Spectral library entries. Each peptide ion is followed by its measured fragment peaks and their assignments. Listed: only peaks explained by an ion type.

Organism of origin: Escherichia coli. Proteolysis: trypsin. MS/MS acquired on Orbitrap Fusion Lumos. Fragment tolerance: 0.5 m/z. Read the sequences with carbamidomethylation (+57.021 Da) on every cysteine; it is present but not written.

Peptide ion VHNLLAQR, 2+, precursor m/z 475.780
peak 110.11 I=67 = H immonium
peak 158.09 I=6 = y1-NH3+
peak 175.11 I=32 = y1+
peak 209.17 I=23 = a2+
peak 219.13 I=5 = b2-H2O+
peak 220.15 I=25 = b2-NH3+
peak 237.12 I=49 = b2+
peak 286.15 I=12 = y2-NH3+
peak 303.18 I=6 = y2+
peak 351.19 I=13 = b3+
peak 357.17 I=9 = y3-NH3+
peak 374.25 I=13 = y3+
peak 426.30 I=23 = y7++
peak 470.26 I=4 = y4-NH3+
peak 487.23 I=22 = y4+
peak 488.21 I=5 = y4+ isotope
peak 600.33 I=29 = y5+
peak 601.23 I=8 = y5+ isotope
peak 697.31 I=14 = y6-NH3+
peak 698.28 I=4 = y6-NH3+ isotope
peak 714.43 I=100 = y6+
peak 715.41 I=38 = y6+ isotope
Est. probability: 99%

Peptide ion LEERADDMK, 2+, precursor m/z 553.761
peak 129.15 I=56 = y1-H2O+
peak 147.10 I=46 = y1+
peak 215.17 I=13 = a2+
peak 225.07 I=6 = b2-H2O+
peak 226.09 I=7 = b2-NH3+
peak 243.14 I=18 = b2+
peak 261.12 I=7 = y2-NH3+
peak 278.16 I=48 = y2+
peak 372.14 I=6 = b3+
peak 393.27 I=8 = y3+
peak 714.27 I=15 = b6+
peak 829.35 I=100 = b7+
peak 830.28 I=47 = b7+ isotope
peak 993.28 I=9 = y8+
Est. probability: 99%